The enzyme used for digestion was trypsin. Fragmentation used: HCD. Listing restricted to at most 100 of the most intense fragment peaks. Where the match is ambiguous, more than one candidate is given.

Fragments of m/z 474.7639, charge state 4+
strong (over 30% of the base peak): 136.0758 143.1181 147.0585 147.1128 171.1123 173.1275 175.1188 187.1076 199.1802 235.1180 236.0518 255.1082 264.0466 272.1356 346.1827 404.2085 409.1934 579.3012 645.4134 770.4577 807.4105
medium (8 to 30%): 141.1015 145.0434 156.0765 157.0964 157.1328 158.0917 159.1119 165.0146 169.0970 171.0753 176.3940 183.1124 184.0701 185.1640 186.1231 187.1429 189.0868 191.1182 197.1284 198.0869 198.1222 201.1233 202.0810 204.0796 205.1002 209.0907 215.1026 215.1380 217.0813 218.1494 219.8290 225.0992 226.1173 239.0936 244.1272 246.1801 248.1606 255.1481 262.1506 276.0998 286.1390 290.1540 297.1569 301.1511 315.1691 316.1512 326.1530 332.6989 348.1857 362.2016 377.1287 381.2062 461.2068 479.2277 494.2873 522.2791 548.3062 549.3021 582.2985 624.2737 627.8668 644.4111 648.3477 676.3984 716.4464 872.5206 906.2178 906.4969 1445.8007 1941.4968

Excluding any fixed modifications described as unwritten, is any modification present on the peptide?
No reportable modification.

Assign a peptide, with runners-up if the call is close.
DRHIGIDVNSIKSVNTK, probability 0.99

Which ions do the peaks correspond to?
- 147.1128: y1
- 205.1002: b3²⁺
- 248.1606: y2
- 255.1082: b2-NH3
- 272.1356: b2
- 286.1390: GID internal
- 290.1540: b5²⁺
- 297.1569: NSI-H2O internal
- 301.1511: VNS internal
- 315.1691: NSI internal
- 362.2016: y3
- 404.2085: b7²⁺
- 409.1934: b3
- 494.2873: a4
- 522.2791: b4
- 548.3062: y5
- 579.3012: b5
- 676.3984: y6
- 807.4105: b7

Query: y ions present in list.
y1, y2, y3, y5 and y6.

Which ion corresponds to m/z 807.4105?
m/z 807.4105 corresponds to b7, i.e. the first 7 residues (DRHIGID), charge 1+.

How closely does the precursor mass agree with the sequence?
The computed m/z is 474.7629; the error is therefore +2.1 ppm.